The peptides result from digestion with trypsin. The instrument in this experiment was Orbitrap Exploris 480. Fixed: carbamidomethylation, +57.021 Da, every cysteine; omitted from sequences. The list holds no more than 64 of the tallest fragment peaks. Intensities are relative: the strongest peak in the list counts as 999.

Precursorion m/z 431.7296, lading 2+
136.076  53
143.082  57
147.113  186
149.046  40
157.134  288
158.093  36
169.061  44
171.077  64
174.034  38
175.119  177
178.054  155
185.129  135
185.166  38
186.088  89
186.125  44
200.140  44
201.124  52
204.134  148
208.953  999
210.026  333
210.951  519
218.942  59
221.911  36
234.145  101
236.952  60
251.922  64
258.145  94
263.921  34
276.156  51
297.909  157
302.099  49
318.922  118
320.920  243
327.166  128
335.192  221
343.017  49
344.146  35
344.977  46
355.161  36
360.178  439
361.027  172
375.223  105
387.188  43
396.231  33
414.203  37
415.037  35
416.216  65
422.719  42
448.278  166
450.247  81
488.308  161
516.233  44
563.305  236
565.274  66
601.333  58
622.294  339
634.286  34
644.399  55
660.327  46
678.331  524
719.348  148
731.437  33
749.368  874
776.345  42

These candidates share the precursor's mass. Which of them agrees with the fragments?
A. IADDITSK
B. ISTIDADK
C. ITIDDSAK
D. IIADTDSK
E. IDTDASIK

Answer: A (IADDITSK). Count the b and y ions that match: 8 for A, 3 for B, 2 for C, 3 for D and 3 for E.

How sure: confident
Annotation: y1 +K (147.113); y2 +S (234.145); y3 +T (335.192); y4 +I (448.278); y5 +D (563.305); y6 +D (678.331); y7 +A (749.368); b2 +IA (185.129); y6-H2O (660.327); a2 (157.134); internal ADD (302.099); internal DDI (344.146)